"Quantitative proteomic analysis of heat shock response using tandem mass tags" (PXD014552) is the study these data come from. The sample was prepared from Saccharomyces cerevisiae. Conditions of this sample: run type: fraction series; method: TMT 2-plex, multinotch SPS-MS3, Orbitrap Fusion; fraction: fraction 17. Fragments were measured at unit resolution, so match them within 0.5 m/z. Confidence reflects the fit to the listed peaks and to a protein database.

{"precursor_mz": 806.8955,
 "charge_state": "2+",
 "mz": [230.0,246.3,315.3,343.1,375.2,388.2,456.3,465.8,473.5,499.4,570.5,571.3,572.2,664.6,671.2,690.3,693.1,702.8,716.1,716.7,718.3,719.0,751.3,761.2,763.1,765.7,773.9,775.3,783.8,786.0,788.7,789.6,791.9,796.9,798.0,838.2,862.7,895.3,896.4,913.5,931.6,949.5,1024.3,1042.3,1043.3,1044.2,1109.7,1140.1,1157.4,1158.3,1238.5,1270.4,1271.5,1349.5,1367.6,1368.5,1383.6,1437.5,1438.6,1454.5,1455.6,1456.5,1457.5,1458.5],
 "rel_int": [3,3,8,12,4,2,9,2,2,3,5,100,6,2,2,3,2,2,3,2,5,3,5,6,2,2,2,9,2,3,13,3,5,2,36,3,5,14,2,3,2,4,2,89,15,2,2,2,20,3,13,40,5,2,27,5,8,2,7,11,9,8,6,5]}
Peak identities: y3 +EAR at 375.2 | y6 +SC[+57.0215]E at 751.3 | y7 +S at 838.2 | y8 +G at 895.3 | y9 +F at 1042.3 | y10 +D at 1157.4 | y11 +I at 1270.4 | b1 +[+229.1629]-I at 343.1 | b2 +I at 456.3 | b3 +D at 571.3 | b4 +F at 718.3 | b5 +G at 775.3 | b7 +SS at 949.5 | b9 +C[+57.0215]E at 1238.5 | b10 +E at 1367.6 | b11 +A at 1438.6 | y9-H2O at 1024.3 | b10-H2O at 1349.5 | a1 at 315.3 | a4 at 690.3 | p-H2O(2+) at 798.0 | b3 isotope at 572.2 | y8 isotope at 896.4 | y9 isotope at 1043.3 | y10 isotope at 1158.3 | y11 isotope at 1271.5 | b10 isotope at 1368.5
Candidate: [+229.1629]-IIDFGSSC[+57.0215]EEAR (confidence 0.99)
Modified residues: a TMT 6/10/11-plex tag on the N-terminus and carbamidomethylation on C8 | Elemental formula: C65[13C]4H110N17[15N]O24S | Calculated mass: 1611.7766 Da | Mass error: -0.1 ppm | Explained intensity: 76% | Cleavages seen: 10 of 11 | Protein: Dual specificity protein kinase YAK1 (YAK1, P14680) | Species: Saccharomyces cerevisiae | Order not shown by the fragments: C8-E9